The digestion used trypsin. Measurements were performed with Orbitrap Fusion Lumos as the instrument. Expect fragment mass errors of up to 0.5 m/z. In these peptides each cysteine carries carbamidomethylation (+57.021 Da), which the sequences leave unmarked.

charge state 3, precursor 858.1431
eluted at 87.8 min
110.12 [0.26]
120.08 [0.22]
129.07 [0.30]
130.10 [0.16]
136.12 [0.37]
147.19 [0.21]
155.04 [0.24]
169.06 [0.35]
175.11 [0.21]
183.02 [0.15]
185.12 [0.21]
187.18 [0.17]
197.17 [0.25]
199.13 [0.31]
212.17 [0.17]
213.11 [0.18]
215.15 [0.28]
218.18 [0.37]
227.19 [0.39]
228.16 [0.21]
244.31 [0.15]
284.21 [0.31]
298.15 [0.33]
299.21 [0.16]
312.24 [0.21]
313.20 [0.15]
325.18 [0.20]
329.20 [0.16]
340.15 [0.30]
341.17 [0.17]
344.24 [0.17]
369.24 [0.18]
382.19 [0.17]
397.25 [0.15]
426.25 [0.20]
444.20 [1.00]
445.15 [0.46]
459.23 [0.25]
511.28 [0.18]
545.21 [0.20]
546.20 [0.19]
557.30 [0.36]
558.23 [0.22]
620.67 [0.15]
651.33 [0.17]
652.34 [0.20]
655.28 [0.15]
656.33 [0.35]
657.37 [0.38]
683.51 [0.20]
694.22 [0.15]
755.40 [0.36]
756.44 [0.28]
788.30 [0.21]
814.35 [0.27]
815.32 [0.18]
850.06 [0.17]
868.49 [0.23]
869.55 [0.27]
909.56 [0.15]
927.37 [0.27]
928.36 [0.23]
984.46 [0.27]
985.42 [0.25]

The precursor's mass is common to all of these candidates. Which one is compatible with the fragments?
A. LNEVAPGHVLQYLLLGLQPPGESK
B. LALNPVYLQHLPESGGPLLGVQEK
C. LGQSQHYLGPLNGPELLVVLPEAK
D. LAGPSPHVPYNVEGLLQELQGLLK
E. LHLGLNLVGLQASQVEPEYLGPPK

LGQSQHYLGPLNGPELLVVLPEAK, option C. b and y ions matched in the spectrum: 3 for A, 5 for B, 16 for C, 6 for D and 8 for E.

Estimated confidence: near certain
Annotated peaks:
444.20: y4
218.18: y2
136.12: Imm-Y
557.30: y5
755.40: y7
656.33: y6
129.07: y1-H2O
927.37: b8
814.35: b7
984.46: b9
110.12: Imm-H
868.49: y8
147.19: y1
683.51: b13++
815.32: b7 M+1
651.33: b6
909.56: b17++
655.28: b12++